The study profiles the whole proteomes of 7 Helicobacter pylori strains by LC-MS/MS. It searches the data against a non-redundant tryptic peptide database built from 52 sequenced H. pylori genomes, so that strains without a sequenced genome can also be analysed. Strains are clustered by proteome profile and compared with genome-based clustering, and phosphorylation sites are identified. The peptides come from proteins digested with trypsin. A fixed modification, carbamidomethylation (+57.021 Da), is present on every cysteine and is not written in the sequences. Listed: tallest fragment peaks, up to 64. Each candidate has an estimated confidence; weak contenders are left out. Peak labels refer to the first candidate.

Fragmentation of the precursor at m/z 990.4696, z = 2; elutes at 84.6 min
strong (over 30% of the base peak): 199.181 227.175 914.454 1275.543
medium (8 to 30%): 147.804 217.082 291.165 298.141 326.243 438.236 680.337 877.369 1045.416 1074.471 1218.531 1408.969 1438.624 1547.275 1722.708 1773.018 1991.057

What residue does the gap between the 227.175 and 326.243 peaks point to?
The spacing comes out at 99.068. That corresponds to valine (V), residue mass 99.068.

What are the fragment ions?
y14	1275.543
a2	199.181
b2	227.175
y10	914.454
y8	680.337
y13	1218.531
y3	291.165
y15	1438.624
y4	438.236
y11	1074.471
y18 2+	877.369
b3	326.243
internal DT	217.082

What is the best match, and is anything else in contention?
IIVDTYGGSCPHGGGAFSGK - 99%